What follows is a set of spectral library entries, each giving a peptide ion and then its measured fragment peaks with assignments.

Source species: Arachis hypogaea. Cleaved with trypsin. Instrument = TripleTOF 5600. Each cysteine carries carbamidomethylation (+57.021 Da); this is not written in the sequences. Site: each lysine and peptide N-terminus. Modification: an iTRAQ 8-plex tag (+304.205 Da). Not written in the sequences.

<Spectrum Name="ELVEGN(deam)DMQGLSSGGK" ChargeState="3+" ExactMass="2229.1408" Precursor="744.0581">
<mz>141.093 143.097 145.105 147.106 160.082 161.108 163.109 175.117 189.089 201.178 203.181 215.099 219.192 221.193 300.190 305.201 305.213 315.142 323.220 327.136 328.186 370.189 392.235 400.223 415.161 434.255 437.198 441.270 451.321 456.301 481.208 508.341 547.341 562.344 565.359 597.288 618.421 633.351 646.393 646.410 646.440 652.385 652.412 689.822 726.400 732.413 734.400 739.418 739.439 758.394 775.427 775.456 777.457 832.439 833.490 947.501 1044.546 1062.524 1062.570 1165.603 1193.569 1322.642 1378.683 1430.795</mz>
<relInt>19.7 22.3 15.8 13.0 14.5 13.0 26.2 32.9 14.5 64.6 12.5 14.3 35.6 15.6 13.5 12.2 17.4 8.5 14.5 10.7 26.4 8.5 9.1 8.4 9.0 100.0 8.1 8.2 35.8 7.9 10.8 17.1 66.0 9.9 26.2 8.2 15.6 13.8 29.2 34.4 16.0 21.0 30.2 9.2 9.2 8.6 15.3 19.8 60.5 9.0 7.9 31.6 10.3 9.5 10.8 10.4 13.4 43.5 20.1 9.4 17.7 10.5 25.5 12.4</relInt>
<label>"" "" "" "" "" "" "" "" "" "" "" "" "" "" "" "" "cleaved tag" "" "" "" "" "" "" "" "" "b1" "" "" "y1" "" "" "y2" "b2" "" "y3" "" "a3" "" "" "b3" "" "y4" "" "" "" "" "" "y5" "" "" "" "b4" "" "" "" "b6" "" "b7" "" "" "b8" "" "" ""</label>
</Spectrum>
Assignment confidence: confident

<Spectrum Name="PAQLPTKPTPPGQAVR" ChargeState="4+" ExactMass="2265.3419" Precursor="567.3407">
<mz>110.064 136.072 141.087 143.093 143.106 145.103 147.101 153.102 161.096 162.091 163.089 163.104 175.110 181.093 199.104 201.174 201.188 203.179 205.180 205.192 219.189 221.192 253.106 255.095 283.135 305.199 305.215 354.183 380.189 383.170 388.279 402.246 418.302 445.299 451.309 451.331 468.274 473.275 473.303 490.323 530.301 545.326 562.352 596.312 601.342 601.362 601.381 627.340 627.368 651.375 707.402 714.458 724.398 724.402 724.416 727.371 776.935 904.512 922.496 922.533 1012.614 1249.726 1551.869 1552.931</mz>
<relInt>24.0 24.0 32.8 25.8 24.1 41.5 25.7 44.9 22.4 18.8 25.9 32.9 34.5 21.1 20.5 79.4 27.5 32.7 27.5 29.2 55.2 24.0 24.0 29.0 34.5 67.4 41.4 18.8 15.5 20.0 24.0 20.5 16.3 25.9 25.8 15.6 27.6 27.6 75.9 18.8 22.8 17.1 17.9 15.8 51.8 100.0 29.4 18.6 42.8 18.0 34.5 22.4 19.0 36.1 49.9 17.9 17.1 34.5 31.1 90.1 15.6 16.7 18.8 30.9</relInt>
<label>"" "" "" "" "" "" "" "" "" "" "" "" "" "" "" "" "" "" "" "" "" "" "" "" "" "" "cleaved tag" "" "" "" "" "" "" "a2" "" "" "" "y4" "b2" "" "y5" "" "" "" "" "b3" "" "" "y6" "" "" "b4" "" "" "y7" "" "" "y9-18" "y9" "" "" "" "" "y12"</label>
</Spectrum>
Assignment confidence: confident